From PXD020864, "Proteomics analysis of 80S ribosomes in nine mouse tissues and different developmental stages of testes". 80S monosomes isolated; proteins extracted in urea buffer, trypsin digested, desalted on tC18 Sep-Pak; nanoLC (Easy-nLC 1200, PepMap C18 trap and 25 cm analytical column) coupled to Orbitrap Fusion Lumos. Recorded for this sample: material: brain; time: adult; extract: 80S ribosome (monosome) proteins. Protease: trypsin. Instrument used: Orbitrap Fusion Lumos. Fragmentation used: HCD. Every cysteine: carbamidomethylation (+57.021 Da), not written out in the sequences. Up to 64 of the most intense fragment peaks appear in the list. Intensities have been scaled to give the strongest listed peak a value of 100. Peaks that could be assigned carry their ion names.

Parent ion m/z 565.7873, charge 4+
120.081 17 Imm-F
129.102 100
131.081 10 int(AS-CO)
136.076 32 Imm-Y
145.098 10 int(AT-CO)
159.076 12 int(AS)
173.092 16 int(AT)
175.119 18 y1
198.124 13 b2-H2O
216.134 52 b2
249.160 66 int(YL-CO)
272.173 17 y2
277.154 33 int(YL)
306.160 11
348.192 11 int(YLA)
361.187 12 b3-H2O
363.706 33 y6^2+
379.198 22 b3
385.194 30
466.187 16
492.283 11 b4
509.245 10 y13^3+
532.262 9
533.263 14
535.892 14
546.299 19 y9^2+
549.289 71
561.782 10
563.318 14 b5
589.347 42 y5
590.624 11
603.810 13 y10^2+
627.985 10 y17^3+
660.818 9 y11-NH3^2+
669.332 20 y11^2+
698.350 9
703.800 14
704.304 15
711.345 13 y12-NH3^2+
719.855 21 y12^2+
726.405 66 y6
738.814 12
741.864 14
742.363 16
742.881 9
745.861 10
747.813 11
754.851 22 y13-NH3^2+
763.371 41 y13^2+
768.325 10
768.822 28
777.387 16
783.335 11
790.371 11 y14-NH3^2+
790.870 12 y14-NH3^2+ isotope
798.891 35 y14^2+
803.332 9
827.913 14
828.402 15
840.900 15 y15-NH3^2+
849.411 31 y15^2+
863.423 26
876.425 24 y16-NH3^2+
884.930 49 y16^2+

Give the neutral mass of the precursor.
2259.120 Da, obtained as 4 × (m/z − 1.00728).

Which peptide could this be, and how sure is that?
  SKYLATASTMDHAR[Deamidated]HGFLPR [probable, 90%]

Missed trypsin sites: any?
1, C-terminal to K2.

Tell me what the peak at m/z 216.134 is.
The ion b2 accounts for m/z 216.134: the first 2 residues (SK), charge 1+.

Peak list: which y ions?
y1, y2, y5, y6, y9, y10, y11, y12, y13, y14, y15, y16 and y17.